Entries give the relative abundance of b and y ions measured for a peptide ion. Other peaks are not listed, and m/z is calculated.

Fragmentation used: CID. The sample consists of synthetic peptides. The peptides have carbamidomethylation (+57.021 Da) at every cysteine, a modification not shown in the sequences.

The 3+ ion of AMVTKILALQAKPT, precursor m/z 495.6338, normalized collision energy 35
173.110 6 y3^2+
217.118 7 y2
272.658 3 y5^2+
329.200 7 y6^2+
345.213 2 y3
364.719 5 y7^2+
379.236 1 b7^2+
403.201 3 b4
414.754 2 b8^2+
416.250 13 y4
421.261 2 y8^2+
471.296 8 b9^2+
477.803 5 y9^2+
535.326 8 b10^2+
541.850 7 y10^2+
544.309 15 y5
570.844 3 b11^2+
592.374 10 y11^2+
634.892 4 b12^2+
644.380 2 b6
657.393 100 y6
683.418 4 b13^2+
728.430 2 y7
757.464 5 b7
828.501 9 b8
941.585 3 b9

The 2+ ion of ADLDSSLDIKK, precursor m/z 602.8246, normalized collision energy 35
187.071 2 b2
275.208 5 y2
300.155 5 b3
388.292 17 y3
395.737 7 y7^2+
415.182 11 b4
453.251 5 y8^2+
502.214 4 b5
503.319 11 y4
509.793 100 y9^2+
567.306 15 y10^2+
589.246 2 b6
616.403 7 y5
702.330 2 b7
703.435 18 y6
790.467 46 y7
817.357 14 b8
905.494 36 y8
930.441 8 b9
1018.578 9 y9
1058.536 1 b10

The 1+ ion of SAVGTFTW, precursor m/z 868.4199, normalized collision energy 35
306.145 11 y2
416.214 13 b5
453.213 11 y3
554.261 5 y4
563.282 56 b6
611.282 33 y5
664.330 91 b7
710.351 100 y6

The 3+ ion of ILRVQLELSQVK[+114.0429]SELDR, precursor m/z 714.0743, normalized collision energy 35
227.175 1 b2
241.676 4 b4^2+
290.146 8 y2
362.247 3 b6^2+
383.277 8 b3
403.230 18 y3
426.769 8 b7^2+
431.225 21 y6^2+
480.759 18 y7^2+
482.345 3 b4
483.311 18 b8^2+
526.827 14 b9^2+
532.273 20 y4
544.788 7 y8^2+
588.304 24 y9^2+
590.856 21 b10^2+
610.404 21 b5
619.305 100 y5
640.390 17 b11^2+
644.846 13 y10^2+
723.488 15 b6
761.459 24 b12^2+
765.910 4 y12^2+
804.975 7 b13^2+
829.939 3 y13^2+
852.530 41 b7
861.442 82 y6
869.497 10 b14^2+
879.473 7 y14^2+
926.039 11 b15^2+
957.524 7 y15^2+
960.511 31 y7
965.614 35 b8
983.552 21 b16^2+
1014.066 8 y16^2+
1052.646 20 b9
1088.569 8 y8
1175.601 8 y9
1180.705 23 b10
1279.773 17 b11
1288.686 3 y10

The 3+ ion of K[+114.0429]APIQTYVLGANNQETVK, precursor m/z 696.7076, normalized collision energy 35
246.181 7 y2
314.182 15 b2
326.692 1 b5^2+
347.229 15 y3
411.235 2 b3
416.712 4 y7^2+
452.230 6 y8^2+
458.748 17 b7^2+
476.271 23 y4
480.741 16 y9^2+
508.282 63 b8^2+
524.319 5 b4
537.283 33 y10^2+
564.824 84 b9^2+
586.817 13 y11^2+
593.335 35 b10^2+
604.330 13 y5
628.854 58 b11^2+
652.378 11 b5
668.349 7 y12^2+
685.875 50 b12^2+
718.373 26 y6
742.896 25 b13^2+
753.425 10 b6
782.902 7 y14^2+
806.926 29 b14^2+
832.416 52 y7
839.444 3 y15^2+
871.447 46 b15^2+
887.970 7 y16^2+
903.453 32 y8
916.489 15 b7
921.971 22 b16^2+
923.489 9 y17^2+
960.474 100 y9
971.505 37 b17^2+
1015.557 28 b8
1073.559 22 y10
1128.641 10 b9
1172.627 5 y11
1185.663 1 b10
1256.700 1 b11

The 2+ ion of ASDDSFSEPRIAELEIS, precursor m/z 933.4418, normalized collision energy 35
274.103 4 b3
389.130 3 b4
476.162 4 b5
546.733 3 b10^2+
623.231 9 b6
638.794 6 b12^2+
661.340 5 y6
710.263 7 b7
739.380 14 y13^2+
759.857 22 b14^2+
774.424 2 y7
824.378 90 b15^2+
839.305 3 b8
854.407 6 y15^2+
880.921 100 b16^2+
897.923 27 y16^2+
1027.578 32 y9
1092.459 8 b10
1156.621 10 y10
1205.543 7 b11
1276.580 8 b12
1405.623 9 b13
1477.753 3 y13
1518.707 2 b14
1592.780 3 y14
1647.750 5 b15

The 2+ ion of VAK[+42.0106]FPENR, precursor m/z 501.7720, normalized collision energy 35
171.113 5 b2
289.162 9 y2
341.218 89 b3
416.719 97 y6^2+
418.204 5 y3
452.238 16 y7^2+
488.287 43 b4
515.257 93 y4
585.340 2 b5
662.326 100 y5
714.382 5 b6
828.425 1 b7
832.431 17 y6
903.468 2 y7